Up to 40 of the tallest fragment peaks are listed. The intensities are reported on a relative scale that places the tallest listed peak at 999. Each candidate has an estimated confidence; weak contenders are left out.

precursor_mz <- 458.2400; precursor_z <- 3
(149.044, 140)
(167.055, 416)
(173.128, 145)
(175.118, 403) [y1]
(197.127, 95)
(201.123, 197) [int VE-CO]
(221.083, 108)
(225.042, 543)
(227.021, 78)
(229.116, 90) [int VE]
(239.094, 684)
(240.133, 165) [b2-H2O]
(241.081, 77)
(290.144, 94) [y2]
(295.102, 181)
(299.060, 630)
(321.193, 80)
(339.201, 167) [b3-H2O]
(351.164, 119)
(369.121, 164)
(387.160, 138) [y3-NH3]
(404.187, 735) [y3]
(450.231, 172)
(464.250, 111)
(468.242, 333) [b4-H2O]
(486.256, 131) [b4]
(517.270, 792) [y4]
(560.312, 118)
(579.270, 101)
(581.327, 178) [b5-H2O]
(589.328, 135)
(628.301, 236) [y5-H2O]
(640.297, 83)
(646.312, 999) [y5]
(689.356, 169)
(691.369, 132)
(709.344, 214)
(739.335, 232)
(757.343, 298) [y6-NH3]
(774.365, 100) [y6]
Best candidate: EKVELQELNDR, near certain
Precursor mass error: -0.9 ppm
Backbone bonds with an ion: 7 of 10
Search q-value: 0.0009
Stretches of unproven order: E1-E4

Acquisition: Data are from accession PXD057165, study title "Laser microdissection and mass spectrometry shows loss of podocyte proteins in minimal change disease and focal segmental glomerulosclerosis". Sample organism: Homo sapiens. Proteolysis: trypsin. What were the spectra measured on? Q Exactive.